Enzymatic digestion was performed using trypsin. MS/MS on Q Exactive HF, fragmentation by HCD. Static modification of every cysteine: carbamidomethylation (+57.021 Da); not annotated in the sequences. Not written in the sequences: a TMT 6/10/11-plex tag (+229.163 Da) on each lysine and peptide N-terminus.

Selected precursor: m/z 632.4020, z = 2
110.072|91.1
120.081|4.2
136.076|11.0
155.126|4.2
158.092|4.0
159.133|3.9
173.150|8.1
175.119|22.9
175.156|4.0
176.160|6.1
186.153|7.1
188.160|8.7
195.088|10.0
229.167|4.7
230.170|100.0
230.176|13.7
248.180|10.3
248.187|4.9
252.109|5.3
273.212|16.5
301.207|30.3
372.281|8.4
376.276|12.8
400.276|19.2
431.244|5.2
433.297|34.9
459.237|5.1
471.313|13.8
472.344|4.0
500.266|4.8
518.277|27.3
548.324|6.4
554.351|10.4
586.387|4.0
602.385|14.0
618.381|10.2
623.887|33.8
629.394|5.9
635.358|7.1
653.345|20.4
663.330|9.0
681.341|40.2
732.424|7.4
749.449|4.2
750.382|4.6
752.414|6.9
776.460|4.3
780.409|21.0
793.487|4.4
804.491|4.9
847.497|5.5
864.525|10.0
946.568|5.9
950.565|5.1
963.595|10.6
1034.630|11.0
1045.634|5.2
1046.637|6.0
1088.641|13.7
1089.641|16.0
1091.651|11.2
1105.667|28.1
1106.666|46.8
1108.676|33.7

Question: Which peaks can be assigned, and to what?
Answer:
* 120.081 = Imm-F
* 158.092 = y_1-NH3+
* 175.119 = y_1+
* 230.170 = tag ion
* 273.212 = a_1+
* 301.207 = b_1+
* 372.281 = a_2+
* 400.276 = b_2+
* 471.313 = b_3+
* 618.381 = b_4+
* 623.887 = p-NH3++
* 629.394 = y_3-NH3+
* 732.424 = b_5+
* 776.460 = y_4-NH3+
* 793.487 = y_4+
* 847.497 = y_5-NH3+
* 864.525 = y_5+
* 946.568 = y_6-NH3+
* 963.595 = y_6+

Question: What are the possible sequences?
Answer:
  AVAFNKR	confident, 99%

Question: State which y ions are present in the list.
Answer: y1, y4, y5 and y6.